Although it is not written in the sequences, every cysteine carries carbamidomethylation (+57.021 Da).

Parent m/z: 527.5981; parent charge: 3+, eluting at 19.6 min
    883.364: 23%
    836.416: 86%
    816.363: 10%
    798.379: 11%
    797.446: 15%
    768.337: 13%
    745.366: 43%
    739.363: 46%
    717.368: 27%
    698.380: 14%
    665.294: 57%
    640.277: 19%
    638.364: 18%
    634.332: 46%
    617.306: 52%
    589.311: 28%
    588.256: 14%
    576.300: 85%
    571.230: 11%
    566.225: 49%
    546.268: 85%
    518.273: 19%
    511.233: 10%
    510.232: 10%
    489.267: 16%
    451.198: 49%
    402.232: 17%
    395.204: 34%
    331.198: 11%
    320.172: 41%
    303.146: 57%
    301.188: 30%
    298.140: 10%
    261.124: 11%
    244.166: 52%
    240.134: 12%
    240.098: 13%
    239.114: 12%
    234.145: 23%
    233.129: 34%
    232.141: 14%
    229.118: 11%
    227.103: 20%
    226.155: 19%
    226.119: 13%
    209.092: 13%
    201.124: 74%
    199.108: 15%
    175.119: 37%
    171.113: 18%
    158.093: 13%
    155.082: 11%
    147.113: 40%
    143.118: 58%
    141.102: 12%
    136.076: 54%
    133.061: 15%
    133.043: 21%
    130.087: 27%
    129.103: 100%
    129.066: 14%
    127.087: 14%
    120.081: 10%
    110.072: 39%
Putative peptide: YRPEAQPYSSTGPK (very strong, 99%)
Modifications: none
Chemical formula: C70H105N19O23
Precursor mass error: +5.9 ppm
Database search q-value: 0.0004
Order taken from the database: Y1-R2, P3-E4
Marked peaks: [(147.113, "y1"), (244.166, "y2"), (301.188, "y3"), (402.232, "y4"), (489.267, "y5"), (576.300, "y6"), (739.363, "y7"), (836.416, "y8"), (320.172, "b2"), (546.268, "b4"), (617.306, "b5"), (745.366, "b6"), (129.103, "y1-H2O"), (130.087, "y1-NH3"), (226.155, "y2-H2O"), (303.146, "b2-NH3"), (518.273, "a4"), (589.311, "a5"), (717.368, "a6"), (298.140, "int PEA"), (136.076, "imm. Y")]

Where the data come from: Source species: Mus musculus. Cleaved with trypsin. Measured on Q Exactive HF (HCD).